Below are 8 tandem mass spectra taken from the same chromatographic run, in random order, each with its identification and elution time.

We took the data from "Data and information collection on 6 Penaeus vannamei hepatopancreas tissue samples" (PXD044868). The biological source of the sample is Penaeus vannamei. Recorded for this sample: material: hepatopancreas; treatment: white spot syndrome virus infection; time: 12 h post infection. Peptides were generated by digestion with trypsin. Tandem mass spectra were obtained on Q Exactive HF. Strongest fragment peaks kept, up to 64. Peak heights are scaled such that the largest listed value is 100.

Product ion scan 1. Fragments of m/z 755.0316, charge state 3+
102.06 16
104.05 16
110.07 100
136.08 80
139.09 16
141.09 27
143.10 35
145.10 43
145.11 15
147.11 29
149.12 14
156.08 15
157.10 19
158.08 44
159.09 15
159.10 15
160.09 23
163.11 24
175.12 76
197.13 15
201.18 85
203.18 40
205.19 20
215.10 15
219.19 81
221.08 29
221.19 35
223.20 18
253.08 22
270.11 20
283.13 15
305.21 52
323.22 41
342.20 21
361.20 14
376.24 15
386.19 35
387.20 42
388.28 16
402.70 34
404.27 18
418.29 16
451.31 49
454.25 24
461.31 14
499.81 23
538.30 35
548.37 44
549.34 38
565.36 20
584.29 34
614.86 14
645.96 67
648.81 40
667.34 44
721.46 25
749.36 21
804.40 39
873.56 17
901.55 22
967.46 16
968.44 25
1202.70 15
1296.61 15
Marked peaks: {"110.07": "imm(H)", "136.08": "imm(Y)", "175.12": "y(1)", "667.34": "y(5)", "648.81": "b(8)++", "804.40": "y(6)", "538.30": "y(4)", "584.29": "b(7)++", "402.70": "y(6)++", "454.25": "b(5)++", "749.36": "prec-NH3+++", "102.06": "imm(E)", "967.46": "y(7)", "104.05": "imm(M)", "1296.61": "b(8)", "461.31": "b(1)", "361.20": "b(3)++"}
Peptide matches:
1. [iTRAQ8plex]-RMEVSMEEYHEYISR (99%)
Elution time: 37.2 minutes

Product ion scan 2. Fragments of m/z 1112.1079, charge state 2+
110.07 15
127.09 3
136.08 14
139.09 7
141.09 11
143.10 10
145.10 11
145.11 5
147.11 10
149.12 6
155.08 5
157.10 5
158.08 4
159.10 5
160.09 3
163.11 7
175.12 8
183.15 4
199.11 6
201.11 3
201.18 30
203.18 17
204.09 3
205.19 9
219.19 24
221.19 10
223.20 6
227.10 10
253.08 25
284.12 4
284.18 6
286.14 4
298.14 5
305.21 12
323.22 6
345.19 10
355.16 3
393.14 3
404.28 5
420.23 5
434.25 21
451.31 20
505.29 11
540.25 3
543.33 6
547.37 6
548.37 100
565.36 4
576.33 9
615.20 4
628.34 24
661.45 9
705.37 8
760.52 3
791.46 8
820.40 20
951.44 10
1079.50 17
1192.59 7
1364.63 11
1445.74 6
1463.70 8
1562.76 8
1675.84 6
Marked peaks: {"548.37": "y(2)", "434.25": "b(1)", "451.31": "y(1)", "820.40": "b(5)", "1079.50": "b(7)", "1364.63": "b(10)", "505.29": "b(2)", "951.44": "b(6)", "661.45": "y(3)", "576.33": "b(3)", "705.37": "b(4)", "1562.76": "b(12)", "1463.70": "b(11)", "1192.59": "b(8)", "1675.84": "b(13)", "286.14": "internal IGD", "760.52": "y(4)"}
Peptide matches:
1. [iTRAQ8plex]-EAAEDMQIGDVVIPK[iTRAQ8plex] (99%)
Elution time: 46.1 minutes

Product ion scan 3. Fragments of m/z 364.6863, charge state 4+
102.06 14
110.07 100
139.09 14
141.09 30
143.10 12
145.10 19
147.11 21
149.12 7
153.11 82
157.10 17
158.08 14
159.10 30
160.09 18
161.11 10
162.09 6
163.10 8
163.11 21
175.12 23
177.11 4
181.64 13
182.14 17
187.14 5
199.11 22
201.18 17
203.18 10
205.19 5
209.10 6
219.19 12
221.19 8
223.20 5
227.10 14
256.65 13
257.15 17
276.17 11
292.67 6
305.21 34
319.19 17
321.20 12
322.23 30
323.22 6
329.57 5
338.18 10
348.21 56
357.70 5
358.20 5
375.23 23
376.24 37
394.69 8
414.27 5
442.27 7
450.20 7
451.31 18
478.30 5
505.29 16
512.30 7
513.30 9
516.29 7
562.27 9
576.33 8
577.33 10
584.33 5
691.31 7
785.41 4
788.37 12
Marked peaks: {"110.07": "imm(H)", "175.12": "y(1)", "102.06": "imm(E)", "788.37": "y(6)", "338.18": "y(2)", "562.27": "y(4)", "394.69": "y(6)++", "691.31": "y(5)", "450.20": "y(7)-H2O++", "442.27": "b(1)", "414.27": "a(1)"}
Peptide matches:
1. [iTRAQ8plex]-HPEPESHYR (99%)
Elution time: 13.8 minutes

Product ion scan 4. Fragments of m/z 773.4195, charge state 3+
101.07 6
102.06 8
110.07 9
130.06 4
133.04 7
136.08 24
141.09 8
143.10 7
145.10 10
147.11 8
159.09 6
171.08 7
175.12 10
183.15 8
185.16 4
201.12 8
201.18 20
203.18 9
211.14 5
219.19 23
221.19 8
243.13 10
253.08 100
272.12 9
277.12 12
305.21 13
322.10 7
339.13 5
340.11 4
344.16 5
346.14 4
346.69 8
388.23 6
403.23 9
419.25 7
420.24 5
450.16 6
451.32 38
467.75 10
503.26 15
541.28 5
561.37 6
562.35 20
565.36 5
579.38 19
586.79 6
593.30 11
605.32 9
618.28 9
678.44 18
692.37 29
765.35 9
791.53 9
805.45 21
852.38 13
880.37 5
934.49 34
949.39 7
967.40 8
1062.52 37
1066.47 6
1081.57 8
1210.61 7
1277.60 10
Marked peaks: {"451.32": "y(1)", "934.49": "b(6)", "692.37": "b(4)", "805.45": "b(5)", "562.35": "y(2)-NH3", "579.38": "y(2)", "678.44": "y(3)", "593.30": "b(3)", "791.53": "y(4)", "102.06": "imm(E)", "1081.57": "b(7)", "1210.61": "b(8)", "133.04": "imm(C(cam))", "561.37": "y(2)-H2O", "101.07": "imm(Q)"}
Peptide matches:
1. [iTRAQ8plex]-GC[Carbamidomethyl]AVIEFESTELVQK[iTRAQ8plex] (99%)
Elution time: 48.0 minutes

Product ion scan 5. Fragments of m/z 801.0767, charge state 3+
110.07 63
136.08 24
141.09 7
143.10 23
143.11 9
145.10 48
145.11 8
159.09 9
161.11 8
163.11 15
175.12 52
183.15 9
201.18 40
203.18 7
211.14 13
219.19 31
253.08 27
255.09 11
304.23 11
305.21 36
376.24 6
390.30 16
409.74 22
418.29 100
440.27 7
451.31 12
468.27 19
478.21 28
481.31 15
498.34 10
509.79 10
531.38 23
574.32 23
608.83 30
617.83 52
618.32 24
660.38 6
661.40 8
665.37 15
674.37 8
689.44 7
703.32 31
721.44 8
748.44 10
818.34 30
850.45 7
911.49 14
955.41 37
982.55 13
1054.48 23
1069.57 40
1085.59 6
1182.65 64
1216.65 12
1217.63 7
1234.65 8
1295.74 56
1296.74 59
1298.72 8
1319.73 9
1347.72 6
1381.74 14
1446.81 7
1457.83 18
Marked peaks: {"110.07": "imm(H)", "175.12": "y(1)", "617.83": "b(8)++", "955.41": "y(7)", "305.21": "whole tag", "703.32": "y(5)", "608.83": "b(8)-H2O++", "478.21": "y(7)++", "136.08": "imm(Y)", "574.32": "b(7)++", "1054.48": "y(8)", "409.74": "b(4)++", "665.37": "b(9)-H2O++", "1216.65": "b(8)-H2O", "509.79": "b(6)++", "674.37": "b(9)++", "1234.65": "b(8)", "1217.63": "b(8)-NH3", "1446.81": "b(10)"}
Peptide matches:
1. [iTRAQ8plex]-RLEDLSESIVHDFSYMR (99%)
Elution time: 54.4 minutes

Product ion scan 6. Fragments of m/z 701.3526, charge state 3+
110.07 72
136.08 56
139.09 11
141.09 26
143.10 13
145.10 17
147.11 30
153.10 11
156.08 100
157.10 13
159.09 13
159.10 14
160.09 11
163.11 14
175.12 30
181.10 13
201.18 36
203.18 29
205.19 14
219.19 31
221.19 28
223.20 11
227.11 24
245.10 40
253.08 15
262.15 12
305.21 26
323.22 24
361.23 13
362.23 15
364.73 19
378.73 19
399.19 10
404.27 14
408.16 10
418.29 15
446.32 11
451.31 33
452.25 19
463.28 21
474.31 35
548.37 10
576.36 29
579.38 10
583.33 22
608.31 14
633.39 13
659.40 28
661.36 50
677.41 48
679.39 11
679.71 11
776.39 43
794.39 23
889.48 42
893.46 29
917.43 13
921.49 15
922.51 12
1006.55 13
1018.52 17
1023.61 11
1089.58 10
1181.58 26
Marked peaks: {"136.08": "imm(Y)", "661.36": "y(6)", "677.41": "b(4)", "776.39": "y(7)", "889.48": "y(8)", "175.12": "y(1)", "576.36": "b(3)", "659.40": "b(4)-H2O", "1181.58": "y(10)", "463.28": "b(2)", "1018.52": "y(9)", "921.49": "b(6)", "362.23": "b(1)", "262.15": "y(2)", "548.37": "a(3)", "408.16": "internal PM[Oxidation]Y"}
Peptide matches:
1. [iTRAQ8plex]-GTLTPM[Oxidation]YELDGTQLSR (90%)
Elution time: 39.5 minutes

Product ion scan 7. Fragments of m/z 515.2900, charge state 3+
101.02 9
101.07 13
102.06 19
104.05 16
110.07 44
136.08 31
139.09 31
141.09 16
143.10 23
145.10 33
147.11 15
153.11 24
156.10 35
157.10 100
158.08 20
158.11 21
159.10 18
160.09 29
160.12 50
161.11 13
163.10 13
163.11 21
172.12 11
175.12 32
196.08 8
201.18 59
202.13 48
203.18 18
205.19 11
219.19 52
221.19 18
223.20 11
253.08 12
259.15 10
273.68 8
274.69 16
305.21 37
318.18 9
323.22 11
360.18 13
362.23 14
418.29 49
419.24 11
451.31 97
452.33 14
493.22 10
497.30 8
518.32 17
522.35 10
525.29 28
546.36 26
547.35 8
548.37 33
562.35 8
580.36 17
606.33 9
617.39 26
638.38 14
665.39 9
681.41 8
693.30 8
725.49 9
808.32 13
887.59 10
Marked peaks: {"451.31": "y(1)", "418.29": "b(1)", "617.39": "b(3)", "546.36": "b(2)", "102.06": "imm(E)", "580.36": "y(2)", "104.05": "imm(M)", "101.07": "imm(Q)", "562.35": "y(2)-H2O", "681.41": "y(3)"}
Peptide matches:
1. [iTRAQ8plex]-LQAMDTEK[iTRAQ8plex] (99%)
Elution time: 32.8 minutes

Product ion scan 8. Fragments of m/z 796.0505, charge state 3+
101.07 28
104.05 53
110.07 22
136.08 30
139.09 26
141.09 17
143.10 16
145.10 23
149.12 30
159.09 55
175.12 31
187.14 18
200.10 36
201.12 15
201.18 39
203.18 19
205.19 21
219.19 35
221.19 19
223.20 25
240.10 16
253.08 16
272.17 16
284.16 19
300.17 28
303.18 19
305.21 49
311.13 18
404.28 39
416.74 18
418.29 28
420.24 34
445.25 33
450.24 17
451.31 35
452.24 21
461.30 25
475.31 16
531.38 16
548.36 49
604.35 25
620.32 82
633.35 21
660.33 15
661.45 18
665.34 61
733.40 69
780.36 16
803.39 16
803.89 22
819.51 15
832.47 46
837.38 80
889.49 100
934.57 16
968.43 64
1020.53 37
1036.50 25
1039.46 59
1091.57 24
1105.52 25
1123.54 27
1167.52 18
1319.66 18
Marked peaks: {"889.49": "b(6)", "620.32": "b(3)", "837.38": "y(8)", "733.40": "b(4)", "968.43": "y(9)", "665.34": "y(6)", "1039.46": "y(10)", "104.05": "imm(M)", "832.47": "b(5)", "1020.53": "b(7)", "200.10": "internal AQ", "420.24": "b(1)", "175.12": "y(1)", "101.07": "imm(Q)", "1091.57": "b(8)", "303.18": "y(3)", "1167.52": "y(11)", "450.24": "y(4)", "780.36": "y(7)"}
Peptide matches:
1. [iTRAQ8plex]-DAEIVGMAQQAMGDSQFGAR (99%)
Elution time: 53.0 minutes